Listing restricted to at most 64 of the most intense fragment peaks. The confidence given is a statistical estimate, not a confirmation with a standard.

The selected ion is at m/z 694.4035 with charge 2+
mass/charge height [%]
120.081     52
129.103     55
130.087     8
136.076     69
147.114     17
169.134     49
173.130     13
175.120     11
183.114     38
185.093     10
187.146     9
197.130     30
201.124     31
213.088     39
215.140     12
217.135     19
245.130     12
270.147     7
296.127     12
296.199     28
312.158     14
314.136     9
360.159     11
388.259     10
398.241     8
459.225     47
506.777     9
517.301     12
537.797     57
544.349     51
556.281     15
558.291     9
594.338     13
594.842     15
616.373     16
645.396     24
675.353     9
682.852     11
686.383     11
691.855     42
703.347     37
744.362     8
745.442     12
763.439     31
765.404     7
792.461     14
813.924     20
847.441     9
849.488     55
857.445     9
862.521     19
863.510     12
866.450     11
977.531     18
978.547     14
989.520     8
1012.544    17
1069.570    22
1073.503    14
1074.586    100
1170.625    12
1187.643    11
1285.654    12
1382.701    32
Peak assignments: 147.114 y1 | 388.259 y4 | 517.301 y5 | 616.373 y6 | 763.439 y7 | 977.531 y9 | 1074.586 y10 | 537.797 y10++ | 594.338 y11++ | 201.124 b2 | 129.103 y1-H2O | 130.087 y1-NH3 | 183.114 b2-H2O | 296.199 b3-H2O | 173.130 a2 | 312.158 internal PDV | 459.225 internal PDVF | 558.291 internal PDVFV | 120.081 imm. F | 594.842 y11++ iso1
Top hit: VTLPDVFVEGIAK - high, 99%
Modifications: none
Error: +11.9 ppm
Explained intensity: 41%
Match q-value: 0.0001
Source protein: Homoserine dehydrogenase (DEACI_0775, A0A8S0WYT0)
Location: 217-229
Protein's organism: Acididesulfobacillus acetoxydans

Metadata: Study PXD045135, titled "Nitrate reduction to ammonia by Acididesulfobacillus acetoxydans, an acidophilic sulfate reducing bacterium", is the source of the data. Taxonomy: Acididesulfobacillus acetoxydans. Digestion was done with trypsin. Fragmentation was carried out by HCD, with Orbitrap Exploris 480 as the instrument.